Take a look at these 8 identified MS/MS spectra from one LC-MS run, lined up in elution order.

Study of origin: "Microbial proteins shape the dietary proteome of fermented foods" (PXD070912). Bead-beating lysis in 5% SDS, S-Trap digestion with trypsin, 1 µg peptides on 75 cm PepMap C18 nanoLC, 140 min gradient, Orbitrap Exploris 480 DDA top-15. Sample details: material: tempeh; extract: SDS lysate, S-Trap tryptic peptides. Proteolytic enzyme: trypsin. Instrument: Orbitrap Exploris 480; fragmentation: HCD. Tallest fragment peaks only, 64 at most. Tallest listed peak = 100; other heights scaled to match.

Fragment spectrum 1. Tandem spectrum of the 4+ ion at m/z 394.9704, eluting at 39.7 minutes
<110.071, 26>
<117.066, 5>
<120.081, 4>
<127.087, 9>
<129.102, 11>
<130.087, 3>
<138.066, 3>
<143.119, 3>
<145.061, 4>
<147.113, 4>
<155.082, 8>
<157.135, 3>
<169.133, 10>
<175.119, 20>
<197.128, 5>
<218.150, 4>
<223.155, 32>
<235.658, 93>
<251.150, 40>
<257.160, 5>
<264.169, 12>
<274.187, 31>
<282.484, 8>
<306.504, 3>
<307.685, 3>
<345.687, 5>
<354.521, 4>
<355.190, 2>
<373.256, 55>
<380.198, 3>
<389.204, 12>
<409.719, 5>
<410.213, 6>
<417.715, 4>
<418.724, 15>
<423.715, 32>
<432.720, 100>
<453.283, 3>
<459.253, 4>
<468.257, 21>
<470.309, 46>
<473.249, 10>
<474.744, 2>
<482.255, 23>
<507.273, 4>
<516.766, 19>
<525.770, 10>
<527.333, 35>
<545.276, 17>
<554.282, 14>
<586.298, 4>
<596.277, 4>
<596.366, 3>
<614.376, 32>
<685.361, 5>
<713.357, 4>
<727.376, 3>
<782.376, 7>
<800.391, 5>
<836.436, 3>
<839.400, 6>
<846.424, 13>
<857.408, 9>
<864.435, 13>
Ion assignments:
175.119 y1 +R
274.187 y2 +V
373.256 y3 +V
470.309 y4 +P
235.658 y4++
527.333 y5 +G
264.169 y5++
307.685 y6++ +S
251.150 b2 +HL
345.687 b6++
389.204 b7++ +S
864.435 b8 +S
432.720 b8++
482.255 b9++ +V
525.770 b10++ +S
554.282 b11++ +G
468.257 b14+++ +PVV
257.160 y2-NH3
453.283 y4-NH3
380.198 b7-H2O++
846.424 b8-H2O
423.715 b8-H2O++
473.249 b9-H2O++
516.766 b10-H2O++
545.276 b11-H2O++
223.155 a2
836.436 a8
117.066 int(SG-CO)
127.087 int(GP-CO)
145.061 int(SG)
155.082 int(GP)
169.133 int(PV-CO)
197.128 int(PV)
110.071 H immonium
Candidates, best first:
1. HLPRGESSVSGPVVR (confidence 0.99)
Molecular formula: C67H113N23O21; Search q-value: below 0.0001

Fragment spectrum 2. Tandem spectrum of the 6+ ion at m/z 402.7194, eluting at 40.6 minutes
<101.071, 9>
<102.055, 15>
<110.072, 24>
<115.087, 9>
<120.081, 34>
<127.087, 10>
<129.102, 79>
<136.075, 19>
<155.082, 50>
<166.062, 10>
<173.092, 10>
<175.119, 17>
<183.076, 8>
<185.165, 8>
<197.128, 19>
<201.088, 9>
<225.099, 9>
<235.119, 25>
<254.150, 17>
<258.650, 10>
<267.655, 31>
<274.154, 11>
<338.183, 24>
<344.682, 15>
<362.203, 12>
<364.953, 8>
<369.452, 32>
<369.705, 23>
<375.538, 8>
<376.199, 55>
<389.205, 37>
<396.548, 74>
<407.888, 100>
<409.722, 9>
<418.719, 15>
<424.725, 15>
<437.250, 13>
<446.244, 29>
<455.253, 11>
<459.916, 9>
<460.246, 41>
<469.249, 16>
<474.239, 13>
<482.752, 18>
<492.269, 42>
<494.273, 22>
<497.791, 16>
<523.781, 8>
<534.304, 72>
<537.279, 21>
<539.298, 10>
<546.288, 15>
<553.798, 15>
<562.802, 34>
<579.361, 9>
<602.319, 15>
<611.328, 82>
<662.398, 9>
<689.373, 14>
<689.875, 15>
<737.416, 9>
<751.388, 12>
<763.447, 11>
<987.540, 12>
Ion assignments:
175.119 y1 +R
437.250 y3 +YV
534.304 y4 +P
267.655 y4++
662.398 y5 +K
763.447 y6 +T
987.540 y8 +SH
494.273 y8++
562.802 y9++ +H
375.538 y9+++
611.328 y10++ +P
407.888 y10+++
689.373 y12++ +GV
459.916 y12+++
492.269 y13+++ +P
201.088 b2 +EA
469.249 b9++
546.288 b11++ +PG
553.798 y9-H2O++
602.319 y10-H2O++
183.076 b2-H2O
274.154 b5-H2O++
751.388 b7-H2O
376.199 b7-H2O++
424.725 b8-H2O++
460.246 b9-H2O++
537.279 b11-H2O++
102.055 a1
173.092 a2
127.087 int(GP-CO)
155.082 int(GP)
197.128 int(VP)
225.099 int(HS)
235.119 int(PH)
254.150 int(PGV)
110.072 H immonium
120.081 F immonium
136.075 Y immonium
689.875 y12++ isotope
Candidates, best first:
1. EAVKHFGPAPGVPHSHTKPYVR (confidence 0.99)
Molecular formula: C111H167N33O28; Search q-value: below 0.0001

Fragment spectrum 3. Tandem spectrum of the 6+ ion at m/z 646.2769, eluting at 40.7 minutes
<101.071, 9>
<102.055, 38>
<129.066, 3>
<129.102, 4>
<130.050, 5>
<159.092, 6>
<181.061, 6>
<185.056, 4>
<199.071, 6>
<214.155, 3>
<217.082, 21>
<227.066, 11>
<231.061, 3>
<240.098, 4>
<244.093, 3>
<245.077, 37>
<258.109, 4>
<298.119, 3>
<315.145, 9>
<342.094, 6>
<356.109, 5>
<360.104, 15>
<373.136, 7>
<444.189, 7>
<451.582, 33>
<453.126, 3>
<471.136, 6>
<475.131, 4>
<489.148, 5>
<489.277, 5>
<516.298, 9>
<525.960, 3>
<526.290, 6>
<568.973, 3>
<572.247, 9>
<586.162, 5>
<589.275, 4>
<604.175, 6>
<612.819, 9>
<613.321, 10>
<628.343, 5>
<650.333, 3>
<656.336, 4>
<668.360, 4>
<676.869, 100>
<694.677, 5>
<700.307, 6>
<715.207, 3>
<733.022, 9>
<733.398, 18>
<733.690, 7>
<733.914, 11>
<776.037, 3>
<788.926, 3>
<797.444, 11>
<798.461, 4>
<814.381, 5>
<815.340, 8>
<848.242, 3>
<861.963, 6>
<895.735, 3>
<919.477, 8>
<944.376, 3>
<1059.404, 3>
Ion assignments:
516.298 y9++
628.343 y11++ +SH
676.869 y12++ +P
451.582 y12+++
489.277 y13+++ +I
797.444 y14++ +Q
861.963 y15++ +E
919.477 y16++ +D
613.321 y16+++
656.336 y17+++ +E
694.677 y18+++ +D
733.022 y19+++ +D
776.037 y20+++ +E
814.381 y21+++ +D
895.735 y23+++ +DE
315.145 b2 +WQ
444.189 b3 +E
572.247 b4 +Q
700.307 b5 +Q
815.340 b6 +D
944.376 b7 +E
1059.404 b8 +D
129.102 y1-H2O
668.360 y12-NH3++
788.926 y14-NH3++
298.119 b2-NH3
217.082 int(DE-CO)
227.066 int(DE-H2O)
231.061 int(DD)
240.098 int(QE-H2O)
244.093 int(QD)
245.077 int(DE)
258.109 int(QE)
342.094 int(DED-H2O)
360.104 int(DED)
373.136 int(QDE)
475.131 int(DEDD)
489.148 int(DEDE)
101.071 Q immonium
102.055 E immonium
159.092 W immonium
Candidates, best first:
1. WQEQQDEDEDEDEDDEDEQIPSHPPRRPSHGK (confidence 0.99)
Molecular formula: C158H230N48O67; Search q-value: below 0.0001

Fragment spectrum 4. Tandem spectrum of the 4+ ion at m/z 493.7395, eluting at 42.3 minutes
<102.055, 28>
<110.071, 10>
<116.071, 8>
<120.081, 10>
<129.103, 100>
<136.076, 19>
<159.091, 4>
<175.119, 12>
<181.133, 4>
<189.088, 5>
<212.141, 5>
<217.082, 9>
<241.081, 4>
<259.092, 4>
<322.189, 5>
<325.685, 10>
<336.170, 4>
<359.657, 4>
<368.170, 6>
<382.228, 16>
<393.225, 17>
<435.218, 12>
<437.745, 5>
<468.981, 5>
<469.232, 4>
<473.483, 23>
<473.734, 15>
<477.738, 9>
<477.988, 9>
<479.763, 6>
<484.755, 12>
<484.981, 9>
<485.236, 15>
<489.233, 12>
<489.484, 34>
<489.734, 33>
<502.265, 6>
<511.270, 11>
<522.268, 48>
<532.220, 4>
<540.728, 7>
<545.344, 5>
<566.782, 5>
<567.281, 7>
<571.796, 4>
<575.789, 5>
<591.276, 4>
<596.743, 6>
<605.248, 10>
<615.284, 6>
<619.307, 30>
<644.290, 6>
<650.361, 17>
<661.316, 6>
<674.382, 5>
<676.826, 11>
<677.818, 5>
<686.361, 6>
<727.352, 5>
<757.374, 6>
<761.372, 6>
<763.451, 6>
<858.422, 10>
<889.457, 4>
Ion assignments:
175.119 y1 +R
322.189 y2 +F
393.225 y3 +A
522.268 y4 +E
650.361 y5 +K
325.685 y5++
763.451 y6 +L
382.228 y6++
511.270 y8++ +EE
575.789 y9++ +E
619.307 y10++ +S
676.826 y11++ +D
727.352 y12++ +T
485.236 y12+++
615.284 y15+++ +M(ox)KD
368.170 b6++
540.728 b9++ +SEE
605.248 b10++ +E
437.745 y7-H2O++
502.265 y8-H2O++
566.782 y9-H2O++
567.281 y9-NH3++
212.141 b2-CH4SO
359.657 b6-NH3++
532.220 b9-NH3++
596.743 b10-NH3++
477.738 prec-CH4SO++++
489.233 prec-H2O++++
489.484 prec-NH3++++
189.088 int(DT-CO)
217.082 int(DT)
241.081 int(EE-H2O)
259.092 int(EE)
102.055 E immonium
120.081 F immonium
477.988 prec-CH4SO++++ isotope
489.734 prec-NH3++++ isotope
Candidates, best first:
1. KM(ox)KDTDSEEELKEAFR (confidence 0.99)
Molecular formula: C82H134N22O32S; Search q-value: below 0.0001
Likely interfering peptide: RFMPEKGSAEYEELRK [z=4] - b3 435.218, y4 545.344, b5 661.316, y5 674.382

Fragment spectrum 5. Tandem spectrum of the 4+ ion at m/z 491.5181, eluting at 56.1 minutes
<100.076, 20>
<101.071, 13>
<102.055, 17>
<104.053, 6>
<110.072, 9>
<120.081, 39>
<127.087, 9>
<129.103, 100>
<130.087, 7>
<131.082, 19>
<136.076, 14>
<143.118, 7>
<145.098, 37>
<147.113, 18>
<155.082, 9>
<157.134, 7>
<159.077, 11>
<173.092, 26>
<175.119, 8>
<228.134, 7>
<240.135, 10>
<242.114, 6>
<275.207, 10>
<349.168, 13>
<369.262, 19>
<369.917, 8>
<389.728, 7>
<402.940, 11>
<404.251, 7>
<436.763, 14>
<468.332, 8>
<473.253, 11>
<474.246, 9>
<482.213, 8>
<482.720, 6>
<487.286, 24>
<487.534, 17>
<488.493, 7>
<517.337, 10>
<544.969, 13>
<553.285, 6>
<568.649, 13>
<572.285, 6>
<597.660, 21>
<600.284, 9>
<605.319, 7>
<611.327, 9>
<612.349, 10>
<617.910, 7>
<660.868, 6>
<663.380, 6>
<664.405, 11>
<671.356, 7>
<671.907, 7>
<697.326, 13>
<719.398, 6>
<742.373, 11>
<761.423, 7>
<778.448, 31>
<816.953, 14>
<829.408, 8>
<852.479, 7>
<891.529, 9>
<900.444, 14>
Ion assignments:
147.113 y1 +K
275.207 y2 +K
404.251 y3 +E
517.337 y4 +L
664.405 y5 +F
778.448 y6 +N
389.728 y6++
891.529 y7 +I
816.953 y14++
544.969 y14+++
852.479 y15++ +A
568.649 y15+++
597.660 y16+++ +S
173.092 b2 +AT
129.103 y1-H2O
130.087 y1-NH3
761.423 y6-NH3
155.082 b2-H2O
242.114 b3-H2O
145.098 a2
101.071 Q immonium
102.055 E immonium
120.081 F immonium
Candidates, best first:
1. ATSAGLKDQEAINFLEKK (confidence 0.99)
Molecular formula: C86H143N23O29; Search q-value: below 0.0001

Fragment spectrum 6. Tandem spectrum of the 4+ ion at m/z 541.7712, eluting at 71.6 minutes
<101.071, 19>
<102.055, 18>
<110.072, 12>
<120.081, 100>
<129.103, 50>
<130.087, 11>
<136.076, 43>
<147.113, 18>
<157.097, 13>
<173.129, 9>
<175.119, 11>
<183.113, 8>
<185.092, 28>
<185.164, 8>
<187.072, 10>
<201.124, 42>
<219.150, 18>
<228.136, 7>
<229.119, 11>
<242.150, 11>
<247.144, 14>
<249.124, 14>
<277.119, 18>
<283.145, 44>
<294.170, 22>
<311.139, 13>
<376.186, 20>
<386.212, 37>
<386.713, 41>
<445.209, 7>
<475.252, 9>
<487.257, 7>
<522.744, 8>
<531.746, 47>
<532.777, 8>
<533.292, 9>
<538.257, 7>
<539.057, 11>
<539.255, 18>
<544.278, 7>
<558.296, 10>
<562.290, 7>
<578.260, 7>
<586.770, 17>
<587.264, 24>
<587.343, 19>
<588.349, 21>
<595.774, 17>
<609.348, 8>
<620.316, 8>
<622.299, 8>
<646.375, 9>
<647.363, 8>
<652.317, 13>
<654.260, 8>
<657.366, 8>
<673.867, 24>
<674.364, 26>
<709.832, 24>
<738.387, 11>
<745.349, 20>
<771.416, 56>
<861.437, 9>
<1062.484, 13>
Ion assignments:
147.113 y1 +K
1062.484 y9
531.746 y9++
595.774 y10++ +Q
652.317 y11++ +L
709.832 y12++ +D
745.349 y13++ +A
247.144 b2 +VF
376.186 b3 +E
475.252 b4 +V
562.290 b5 +S
861.437 b8 +LAD
129.103 y1-H2O
130.087 y1-NH3
522.744 y9-H2O++
586.770 y10-H2O++
587.264 y10-NH3++
544.278 b5-H2O
657.366 b6-H2O
219.150 a2
101.071 Q immonium
102.055 E immonium
110.072 H immonium
120.081 F immonium
Candidates, best first:
1. VFEVSLADLQGDEDHSFKK (confidence 0.99)
Molecular formula: C96H146N24O33; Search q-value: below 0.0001

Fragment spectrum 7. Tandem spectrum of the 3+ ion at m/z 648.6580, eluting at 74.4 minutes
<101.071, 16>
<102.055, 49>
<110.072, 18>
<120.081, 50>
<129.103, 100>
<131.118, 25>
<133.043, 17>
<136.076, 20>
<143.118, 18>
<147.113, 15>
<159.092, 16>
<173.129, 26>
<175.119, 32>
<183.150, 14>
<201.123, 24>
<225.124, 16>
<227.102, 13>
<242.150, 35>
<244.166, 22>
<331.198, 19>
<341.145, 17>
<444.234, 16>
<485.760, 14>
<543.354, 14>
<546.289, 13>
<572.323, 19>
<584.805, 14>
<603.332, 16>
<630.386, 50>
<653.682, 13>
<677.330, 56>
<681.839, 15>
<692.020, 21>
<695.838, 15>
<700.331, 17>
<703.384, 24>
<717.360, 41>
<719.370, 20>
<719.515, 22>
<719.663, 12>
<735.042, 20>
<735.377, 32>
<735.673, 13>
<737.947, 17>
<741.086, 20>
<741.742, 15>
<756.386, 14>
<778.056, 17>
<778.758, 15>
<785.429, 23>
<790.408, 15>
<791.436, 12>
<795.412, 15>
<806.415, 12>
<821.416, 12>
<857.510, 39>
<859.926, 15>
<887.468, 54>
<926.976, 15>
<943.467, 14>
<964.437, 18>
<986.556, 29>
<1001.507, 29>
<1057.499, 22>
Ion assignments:
175.119 y1 +R
546.289 y4 +EEL
677.330 y5 +M
790.408 y6 +I
887.468 y7 +P
444.234 y7++
1001.507 y8 +N
717.360 b6
943.467 b8 +PE
1057.499 b9 +N
700.331 b6-NH3
341.145 int(NPE)
102.055 E immonium
Candidates, best first:
1. KTMEINPENPIMEELR (confidence 0.90)
Molecular formula: C82H138N22O28S2; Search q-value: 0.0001
Likely interfering peptide: LQSPDDERKQIVTVEGGLSVISPK [z=4] - y1 147.113, b2 242.150, y2 244.166, y3 331.198, y5 543.354, y6 630.386, y9 857.510, y10 986.556

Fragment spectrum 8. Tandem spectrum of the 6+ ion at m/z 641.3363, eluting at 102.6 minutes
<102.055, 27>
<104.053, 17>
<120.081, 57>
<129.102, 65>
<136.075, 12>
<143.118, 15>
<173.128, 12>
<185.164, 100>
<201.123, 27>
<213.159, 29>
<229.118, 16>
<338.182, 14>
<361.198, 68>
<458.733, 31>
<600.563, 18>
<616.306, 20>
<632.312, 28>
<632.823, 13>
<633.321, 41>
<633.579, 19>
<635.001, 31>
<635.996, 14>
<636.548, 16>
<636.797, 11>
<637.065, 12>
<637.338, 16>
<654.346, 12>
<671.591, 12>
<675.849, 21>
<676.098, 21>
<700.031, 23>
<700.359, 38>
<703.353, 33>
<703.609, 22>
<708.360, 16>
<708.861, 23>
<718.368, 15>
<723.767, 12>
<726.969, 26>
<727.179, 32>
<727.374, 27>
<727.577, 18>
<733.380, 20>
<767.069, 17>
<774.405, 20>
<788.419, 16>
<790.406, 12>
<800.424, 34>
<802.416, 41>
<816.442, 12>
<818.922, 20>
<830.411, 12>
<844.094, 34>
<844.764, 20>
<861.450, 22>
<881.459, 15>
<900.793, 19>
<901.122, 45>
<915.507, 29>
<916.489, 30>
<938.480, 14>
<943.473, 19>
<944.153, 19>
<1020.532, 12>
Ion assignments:
361.198 y2 +WR
338.182 y5++ +AKD
458.733 y8++ +GPS
616.306 y11++ +TVD
830.411 y15++
654.346 y18+++ +SIT
700.031 y19+++ +H
800.424 y22+++ +TTV
844.094 y23+++ +M
900.793 y25+++ +GL
213.159 b2 +VI
802.416 b7
915.507 b8 +I
185.164 a2
102.055 E immonium
104.053 M immonium
120.081 F immonium
901.122 y25+++ isotope
Candidates, best first:
1. VINDRFGIVEGLMTTVHSITATQKTVDGPSAKDWR (confidence 0.90)
Molecular formula: C168H272N48O53S; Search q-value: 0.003